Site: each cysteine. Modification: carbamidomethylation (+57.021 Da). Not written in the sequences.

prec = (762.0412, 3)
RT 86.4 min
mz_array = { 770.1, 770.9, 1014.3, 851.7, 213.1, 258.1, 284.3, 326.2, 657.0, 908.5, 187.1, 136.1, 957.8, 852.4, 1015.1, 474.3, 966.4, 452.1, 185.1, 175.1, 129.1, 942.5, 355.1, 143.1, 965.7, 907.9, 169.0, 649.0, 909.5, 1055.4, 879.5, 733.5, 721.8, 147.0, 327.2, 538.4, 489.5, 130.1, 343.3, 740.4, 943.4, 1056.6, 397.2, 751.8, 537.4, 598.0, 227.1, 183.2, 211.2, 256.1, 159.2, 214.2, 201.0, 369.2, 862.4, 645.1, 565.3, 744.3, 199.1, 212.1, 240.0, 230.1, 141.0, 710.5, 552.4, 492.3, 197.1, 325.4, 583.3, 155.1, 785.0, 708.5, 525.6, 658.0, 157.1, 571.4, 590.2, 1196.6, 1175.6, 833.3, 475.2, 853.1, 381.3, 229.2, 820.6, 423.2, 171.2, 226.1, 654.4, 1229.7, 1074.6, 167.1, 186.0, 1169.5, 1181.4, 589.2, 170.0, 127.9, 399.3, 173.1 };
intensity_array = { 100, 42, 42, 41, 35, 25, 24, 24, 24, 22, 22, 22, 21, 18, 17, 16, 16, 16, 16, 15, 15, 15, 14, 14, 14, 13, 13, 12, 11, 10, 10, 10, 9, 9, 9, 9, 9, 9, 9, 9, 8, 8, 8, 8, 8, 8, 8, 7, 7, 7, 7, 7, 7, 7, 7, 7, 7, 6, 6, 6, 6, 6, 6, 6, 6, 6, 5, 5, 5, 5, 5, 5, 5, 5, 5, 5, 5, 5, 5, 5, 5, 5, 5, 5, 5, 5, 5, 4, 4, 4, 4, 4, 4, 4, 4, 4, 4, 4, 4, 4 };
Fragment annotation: 136.1 Imm-Y, 157.1 y1-18, 169.0 b2-18, 173.1 y3^2, 175.1 y1, 187.1 b2, 230.1 a3, 258.1 b3, 355.1 b4, 452.1 b5-18, 474.3 y4, 475.2 y4 isotope, 565.3 b6-18, 583.3 b6, 657.0 y11^2, 721.8 y12^2, 770.1 y13^2, 851.7 y14^2, 907.9 y15^2, 965.7 y16^2, 1014.3 y17^2, 1055.4 b19^2
Suggested sequence: EGAPDLYPEPLRDEIDEVAR
Assignment confidence: 99%
Formula: C99H154N26O36
Precursor error: -0.1 ppm
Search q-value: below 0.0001
Precursor neutral mass: 2283.102 Da
Order not shown by the fragments: E1-G2, P10-D16, V18-A19

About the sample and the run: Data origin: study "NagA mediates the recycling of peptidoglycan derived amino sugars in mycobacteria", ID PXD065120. Material from Mycolicibacterium smegmatis was analysed. The sample: material: whole cells; medium: Middlebrook 7H9; time: mid-exponential phase (OD600 0.8); genotype: nagA deletion mutant. Proteins were proteolysed with trypsin. Recorded on Orbitrap Fusion. Fragment tolerance: 0.5 m/z.